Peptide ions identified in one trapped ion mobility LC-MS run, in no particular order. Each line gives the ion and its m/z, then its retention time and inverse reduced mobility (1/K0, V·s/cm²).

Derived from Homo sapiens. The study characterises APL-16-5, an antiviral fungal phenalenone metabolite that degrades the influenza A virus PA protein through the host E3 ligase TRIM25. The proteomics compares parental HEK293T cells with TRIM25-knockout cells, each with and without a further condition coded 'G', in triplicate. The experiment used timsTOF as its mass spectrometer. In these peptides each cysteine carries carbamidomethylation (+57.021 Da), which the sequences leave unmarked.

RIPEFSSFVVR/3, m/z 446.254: 51.1 min, 1/K0 0.785
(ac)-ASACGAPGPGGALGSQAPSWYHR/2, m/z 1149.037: 48.2 min, 1/K0 1.241
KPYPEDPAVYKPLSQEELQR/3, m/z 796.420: 35.3 min, 1/K0 1.044
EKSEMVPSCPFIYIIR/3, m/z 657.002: 69.0 min, 1/K0 0.864
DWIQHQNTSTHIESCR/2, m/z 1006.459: 19.3 min, 1/K0 1.158
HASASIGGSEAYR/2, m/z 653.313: 9.4 min, 1/K0 0.942
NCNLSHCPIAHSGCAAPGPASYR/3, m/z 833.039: 19.5 min, 1/K0 0.992
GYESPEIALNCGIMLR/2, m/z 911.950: 65.1 min, 1/K0 1.124
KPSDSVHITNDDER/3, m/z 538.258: 8.1 min, 1/K0 0.842
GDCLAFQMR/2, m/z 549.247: 37.9 min, 1/K0 0.872
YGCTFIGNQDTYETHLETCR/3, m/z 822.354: 41.1 min, 1/K0 1.024
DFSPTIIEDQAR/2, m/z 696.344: 48.5 min, 1/K0 0.977
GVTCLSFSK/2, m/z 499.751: 30.5 min, 1/K0 0.844
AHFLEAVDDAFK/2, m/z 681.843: 50.9 min, 1/K0 0.985
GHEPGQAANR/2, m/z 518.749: 2.8 min, 1/K0 0.835
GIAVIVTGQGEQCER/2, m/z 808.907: 34.9 min, 1/K0 1.056
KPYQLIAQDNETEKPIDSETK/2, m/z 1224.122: 25.3 min, 1/K0 1.284
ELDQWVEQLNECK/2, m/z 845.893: 57.3 min, 1/K0 1.086
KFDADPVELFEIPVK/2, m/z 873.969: 75.2 min, 1/K0 1.095
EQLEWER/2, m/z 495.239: 25.9 min, 1/K0 0.849
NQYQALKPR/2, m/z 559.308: 9.8 min, 1/K0 0.947
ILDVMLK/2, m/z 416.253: 46.7 min, 1/K0 0.784
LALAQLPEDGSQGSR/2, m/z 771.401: 39.6 min, 1/K0 1.032
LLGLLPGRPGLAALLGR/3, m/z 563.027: 78.7 min, 1/K0 0.830
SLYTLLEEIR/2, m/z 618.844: 80.0 min, 1/K0 0.947
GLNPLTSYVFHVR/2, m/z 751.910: 62.8 min, 1/K0 1.063
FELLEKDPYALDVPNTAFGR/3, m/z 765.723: 69.2 min, 1/K0 0.915
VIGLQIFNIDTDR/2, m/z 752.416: 76.8 min, 1/K0 1.038
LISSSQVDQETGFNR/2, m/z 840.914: 32.0 min, 1/K0 1.072
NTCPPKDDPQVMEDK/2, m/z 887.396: 12.4 min, 1/K0 1.112
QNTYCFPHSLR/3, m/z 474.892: 29.2 min, 1/K0 0.834
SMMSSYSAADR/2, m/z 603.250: 19.0 min, 1/K0 0.899
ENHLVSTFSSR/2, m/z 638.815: 20.8 min, 1/K0 0.947
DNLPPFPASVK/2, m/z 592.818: 47.1 min, 1/K0 0.907
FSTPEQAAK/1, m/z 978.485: 12.2 min, 1/K0 1.112
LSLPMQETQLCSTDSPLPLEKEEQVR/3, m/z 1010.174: 63.2 min, 1/K0 1.072
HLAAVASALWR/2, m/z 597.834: 44.2 min, 1/K0 0.932
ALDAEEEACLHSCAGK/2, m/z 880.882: 20.4 min, 1/K0 1.124
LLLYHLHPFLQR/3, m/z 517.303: 52.8 min, 1/K0 0.855
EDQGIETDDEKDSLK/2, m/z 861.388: 13.7 min, 1/K0 1.140
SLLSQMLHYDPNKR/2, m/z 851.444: 53.9 min, 1/K0 1.127
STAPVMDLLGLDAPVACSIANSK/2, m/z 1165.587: 83.2 min, 1/K0 1.291
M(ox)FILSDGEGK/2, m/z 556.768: 32.4 min, 1/K0 0.879
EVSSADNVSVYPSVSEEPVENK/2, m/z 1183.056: 39.6 min, 1/K0 1.256
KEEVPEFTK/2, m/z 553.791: 17.5 min, 1/K0 0.878
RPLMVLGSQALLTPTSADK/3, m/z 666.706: 56.1 min, 1/K0 0.891
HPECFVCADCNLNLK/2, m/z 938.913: 36.9 min, 1/K0 1.150
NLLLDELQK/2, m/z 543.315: 53.7 min, 1/K0 0.886
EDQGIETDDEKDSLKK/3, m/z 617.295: 9.3 min, 1/K0 0.870
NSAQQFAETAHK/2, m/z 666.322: 9.5 min, 1/K0 0.967
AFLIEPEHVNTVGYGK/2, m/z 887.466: 46.0 min, 1/K0 1.135
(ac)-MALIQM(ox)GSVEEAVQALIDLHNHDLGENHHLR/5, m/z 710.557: 78.0 min, 1/K0 0.949
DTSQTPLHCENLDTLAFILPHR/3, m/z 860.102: 72.3 min, 1/K0 1.082
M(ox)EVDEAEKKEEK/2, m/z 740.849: 6.7 min, 1/K0 1.003
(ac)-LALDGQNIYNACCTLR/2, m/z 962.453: 58.8 min, 1/K0 1.158
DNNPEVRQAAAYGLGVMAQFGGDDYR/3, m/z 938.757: 63.0 min, 1/K0 1.077
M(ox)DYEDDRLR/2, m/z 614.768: 11.4 min, 1/K0 0.931
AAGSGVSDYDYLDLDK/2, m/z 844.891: 50.0 min, 1/K0 1.096
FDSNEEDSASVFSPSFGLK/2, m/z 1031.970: 64.2 min, 1/K0 1.186
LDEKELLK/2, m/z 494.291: 23.1 min, 1/K0 0.862
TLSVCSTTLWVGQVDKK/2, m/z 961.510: 52.0 min, 1/K0 1.247